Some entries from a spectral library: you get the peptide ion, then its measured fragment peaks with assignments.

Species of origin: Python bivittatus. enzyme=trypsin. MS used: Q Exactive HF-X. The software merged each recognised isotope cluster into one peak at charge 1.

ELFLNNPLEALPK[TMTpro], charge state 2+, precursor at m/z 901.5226
120.081|13.0 (Imm-F)
183.149|3.3 (internal PL-CO)
211.144|3.6 (internal PL)
215.139|4.5 (a2)
228.134|2.1 (internal LN)
229.093|1.9 (internal NN)
230.170|3.3
233.165|3.5 (internal LF-CO)
243.134|11.1 (b2)
261.160|3.9 (internal LF)
295.129|3.2
305.215|4.2 (cleaved tag)
323.225|2.2
325.149|2.4
340.187|6.0 (internal PLE)
372.192|4.5 (b3-H2O)
375.203|2.5 (internal FLN)
388.288|3.8
390.202|6.8 (b3)
411.224|7.4 (internal PLEA)
451.320|11.3 (y1)
454.192|2.0
472.219|2.2
505.294|2.4
508.341|1.8
524.307|2.0 (internal PLEAL)
547.370|2.7
548.373|100.0 (y2)
661.457|13.0 (y3)
686.351|1.8
714.345|3.5 (b6-NH3)
732.494|11.7 (y4)
783.405|2.0
790.518|2.0
802.491|2.3
830.485|2.6
843.526|2.6 (y5-H2O)
861.537|6.7 (y5)
974.620|2.2 (y6)
1071.674|13.1 (y7)
Posterior probability: 0.99

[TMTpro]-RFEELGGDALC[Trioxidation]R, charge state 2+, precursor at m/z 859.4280
116.071|3.1
158.093|3.3 (y1-NH3)
175.119|100.0 (y1)
230.171|3.7
244.141|4.9
326.113|57.8 (y2)
428.262|3.2
439.198|12.9 (y3)
461.316|8.0 (b1)
510.235|17.7 (y4)
682.284|4.3 (y6)
737.428|8.6 (b3)
739.305|9.0 (y7)
838.476|5.2 (a4)
852.389|3.7 (y8)
866.471|15.3 (b4)
951.559|3.7 (a5)
962.528|3.1 (b5-NH3)
979.555|9.6 (b5)
1036.575|4.4 (b6)
1047.488|5.7
1050.497|6.8
1053.506|4.0
1093.598|4.6 (b7)
1136.641|3.5
1191.599|4.6 (b8-NH3)
1208.625|56.3 (b8)
1279.662|20.1 (b9)
1364.751|14.8 (a10)
1392.746|20.1 (b10)
1435.789|19.3
1461.769|10.6
1539.694|3.4
1542.702|6.5
1556.715|26.4
1560.728|26.6
1618.857|4.0
1635.880|17.7
1699.835|5.5
1717.851|61.6 (precursor)
Posterior probability: 0.90

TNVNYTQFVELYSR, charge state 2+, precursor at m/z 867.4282
113.035|4.7
136.076|12.2 (Imm-Y)
171.076|7.1
172.072|7.0
175.119|14.9 (y1)
181.061|5.3
186.124|6.1 (internal NV-CO)
188.103|6.6 (a2)
198.087|5.3 (b2-H2O)
199.071|6.0 (b2-NH3)
214.119|13.3 (internal NV)
216.098|100.0 (b2)
250.119|6.3 (internal NY-CO)
262.151|12.1 (y2)
270.145|6.9
278.115|8.9 (internal NY)
315.166|16.8 (b3)
323.225|4.9
367.161|4.8
377.181|5.5 (internal VNY)
412.183|6.2 (b4-NH3)
425.214|14.8 (y3)
429.210|5.4 (b4)
451.320|5.2
538.299|24.0 (y4)
592.273|5.5 (b5)
667.341|24.4 (y5)
766.409|24.2 (y6)
913.478|16.1 (y7)
914.481|26.2
1024.515|14.0 (y8-NH3)
1041.537|33.9 (y8)
1143.587|76.1
1288.636|4.8
1306.651|41.3
1403.668|8.6
1420.693|55.9
1431.659|5.0
1519.762|11.0
1644.771|7.2
Posterior probability: 0.99